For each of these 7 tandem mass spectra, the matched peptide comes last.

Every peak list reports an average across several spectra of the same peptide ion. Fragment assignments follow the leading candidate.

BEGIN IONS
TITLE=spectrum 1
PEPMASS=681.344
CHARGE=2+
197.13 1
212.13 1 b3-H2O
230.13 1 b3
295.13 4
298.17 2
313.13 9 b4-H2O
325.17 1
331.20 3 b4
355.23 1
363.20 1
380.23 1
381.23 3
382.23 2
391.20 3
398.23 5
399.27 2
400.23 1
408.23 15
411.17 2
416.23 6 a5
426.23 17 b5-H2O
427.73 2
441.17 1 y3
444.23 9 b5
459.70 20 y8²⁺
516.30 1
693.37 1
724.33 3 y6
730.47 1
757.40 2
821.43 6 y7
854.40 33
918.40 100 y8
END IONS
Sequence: GATTLPPPSVM[Oxidation]M[Oxidation]K
Confidence in the match: firm, 99%
Other candidates: nothing close
Elemental formula: C58H100N14O19S2
Bonds covered: 6 of 12

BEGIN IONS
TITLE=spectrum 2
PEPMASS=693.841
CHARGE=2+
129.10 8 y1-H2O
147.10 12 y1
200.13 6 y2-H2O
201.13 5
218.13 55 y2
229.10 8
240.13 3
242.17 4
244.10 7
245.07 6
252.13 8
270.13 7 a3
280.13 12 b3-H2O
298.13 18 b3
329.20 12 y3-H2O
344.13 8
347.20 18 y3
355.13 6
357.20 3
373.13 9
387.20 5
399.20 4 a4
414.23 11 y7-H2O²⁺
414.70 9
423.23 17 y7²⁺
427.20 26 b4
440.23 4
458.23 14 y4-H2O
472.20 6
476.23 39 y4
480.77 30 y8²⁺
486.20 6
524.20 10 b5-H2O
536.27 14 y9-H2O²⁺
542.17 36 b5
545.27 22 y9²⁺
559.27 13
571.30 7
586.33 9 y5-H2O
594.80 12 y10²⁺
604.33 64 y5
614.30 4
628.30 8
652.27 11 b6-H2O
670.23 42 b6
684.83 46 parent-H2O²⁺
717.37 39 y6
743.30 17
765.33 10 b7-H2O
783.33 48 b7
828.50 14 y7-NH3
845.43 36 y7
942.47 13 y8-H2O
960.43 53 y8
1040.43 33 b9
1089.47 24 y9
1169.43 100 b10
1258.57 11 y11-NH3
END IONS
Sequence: Q[Gln->pyro-Glu]SVEDQIKEEAK
Confidence in the match: firm, 99%
Other candidates: nothing close
Elemental formula: C58H95N15O24
Bonds covered: 10 of 11

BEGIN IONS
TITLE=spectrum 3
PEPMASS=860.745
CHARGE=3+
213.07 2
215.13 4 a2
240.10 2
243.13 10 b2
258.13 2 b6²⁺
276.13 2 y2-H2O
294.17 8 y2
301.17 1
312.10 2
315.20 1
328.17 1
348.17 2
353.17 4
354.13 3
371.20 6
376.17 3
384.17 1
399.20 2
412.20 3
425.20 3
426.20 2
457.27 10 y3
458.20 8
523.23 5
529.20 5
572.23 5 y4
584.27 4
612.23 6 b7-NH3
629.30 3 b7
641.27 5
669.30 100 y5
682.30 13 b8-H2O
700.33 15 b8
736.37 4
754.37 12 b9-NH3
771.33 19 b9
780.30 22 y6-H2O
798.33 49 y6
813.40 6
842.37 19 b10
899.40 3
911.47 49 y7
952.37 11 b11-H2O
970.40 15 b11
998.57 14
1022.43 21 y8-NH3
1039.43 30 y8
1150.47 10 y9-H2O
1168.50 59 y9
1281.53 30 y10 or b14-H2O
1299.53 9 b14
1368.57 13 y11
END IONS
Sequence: IEGGTGNAAAQQNSLEQLEPDYFK
Confidence in the match: firm, 99%
Other candidates: nothing close
Elemental formula: C111H170N30O41
Bonds covered: 17 of 23

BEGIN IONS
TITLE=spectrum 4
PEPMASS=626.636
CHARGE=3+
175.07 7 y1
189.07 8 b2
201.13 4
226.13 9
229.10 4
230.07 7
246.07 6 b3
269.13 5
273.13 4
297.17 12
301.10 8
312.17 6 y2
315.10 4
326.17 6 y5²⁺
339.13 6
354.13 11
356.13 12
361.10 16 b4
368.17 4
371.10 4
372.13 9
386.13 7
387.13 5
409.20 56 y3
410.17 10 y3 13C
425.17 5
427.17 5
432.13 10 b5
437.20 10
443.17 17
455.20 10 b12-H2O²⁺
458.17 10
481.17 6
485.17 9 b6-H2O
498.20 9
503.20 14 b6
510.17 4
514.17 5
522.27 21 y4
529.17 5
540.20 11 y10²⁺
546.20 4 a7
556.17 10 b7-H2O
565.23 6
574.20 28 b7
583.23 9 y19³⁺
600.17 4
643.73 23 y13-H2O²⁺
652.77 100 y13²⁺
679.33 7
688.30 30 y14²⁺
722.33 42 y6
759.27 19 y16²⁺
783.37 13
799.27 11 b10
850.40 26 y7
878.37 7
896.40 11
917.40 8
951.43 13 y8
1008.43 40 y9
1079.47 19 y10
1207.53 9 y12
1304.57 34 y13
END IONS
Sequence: MGGDAAAPGAAGTQAELPHR
Confidence in the match: firm, 99%
Other candidates: nothing close
Elemental formula: C77H124N26O27S
Bonds covered: 18 of 19

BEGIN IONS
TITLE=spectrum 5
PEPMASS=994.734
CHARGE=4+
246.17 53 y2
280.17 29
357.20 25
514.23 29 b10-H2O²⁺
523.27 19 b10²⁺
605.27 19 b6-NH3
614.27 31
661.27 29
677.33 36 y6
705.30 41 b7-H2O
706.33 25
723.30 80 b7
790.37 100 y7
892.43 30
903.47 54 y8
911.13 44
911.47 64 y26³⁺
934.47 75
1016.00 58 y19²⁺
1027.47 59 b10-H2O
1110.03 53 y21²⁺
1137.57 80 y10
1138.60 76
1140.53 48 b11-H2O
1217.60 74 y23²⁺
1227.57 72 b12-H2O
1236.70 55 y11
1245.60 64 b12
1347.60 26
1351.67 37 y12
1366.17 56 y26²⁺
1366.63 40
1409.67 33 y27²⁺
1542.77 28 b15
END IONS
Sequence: EPSGNHTPPQLSPSLSQSTYTTGGSLDVPHIIMQGDAR
Confidence in the match: good, 90%
Other candidates: nothing close
Elemental formula: C169H267N49O60S
Bonds covered: 14 of 37

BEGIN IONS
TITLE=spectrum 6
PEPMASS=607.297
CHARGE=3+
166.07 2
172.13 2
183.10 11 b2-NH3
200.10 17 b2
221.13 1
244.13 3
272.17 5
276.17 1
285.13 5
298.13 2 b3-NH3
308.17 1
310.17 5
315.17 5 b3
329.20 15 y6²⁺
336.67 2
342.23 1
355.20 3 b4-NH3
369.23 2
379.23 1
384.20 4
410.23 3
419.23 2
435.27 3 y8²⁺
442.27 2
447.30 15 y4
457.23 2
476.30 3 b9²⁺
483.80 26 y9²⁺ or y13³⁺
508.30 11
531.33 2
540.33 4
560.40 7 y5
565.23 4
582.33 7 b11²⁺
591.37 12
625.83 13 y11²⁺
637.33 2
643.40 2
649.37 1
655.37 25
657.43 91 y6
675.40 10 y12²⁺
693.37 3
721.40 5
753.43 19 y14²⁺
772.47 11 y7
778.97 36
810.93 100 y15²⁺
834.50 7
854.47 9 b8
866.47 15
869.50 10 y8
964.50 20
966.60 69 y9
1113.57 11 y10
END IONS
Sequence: AQDGVVHM[Oxidation]PPDPLGNTR
Confidence in the match: firm, 99%
Other candidates: nothing close
Elemental formula: C76H122N24O26S
Bonds covered: 11 of 16

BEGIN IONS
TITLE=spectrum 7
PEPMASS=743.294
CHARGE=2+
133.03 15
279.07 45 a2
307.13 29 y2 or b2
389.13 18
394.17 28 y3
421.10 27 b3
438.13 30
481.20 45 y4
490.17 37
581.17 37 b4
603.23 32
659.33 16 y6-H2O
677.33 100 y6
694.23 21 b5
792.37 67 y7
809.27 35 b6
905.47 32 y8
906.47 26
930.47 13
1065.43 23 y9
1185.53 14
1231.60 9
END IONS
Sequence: C[Pyro-carbamidomethyl]YNC[Carbamidomethyl]LDPVSSC[Carbamidomethyl]K
Confidence in the match: firm, 99%
Other candidates: nothing close
Bonds covered: 6 of 11

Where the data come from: The biological source of the sample is Rattus norvegicus. Fragmentation by CID. Fragments were measured at unit resolution, so match them within 0.5 m/z.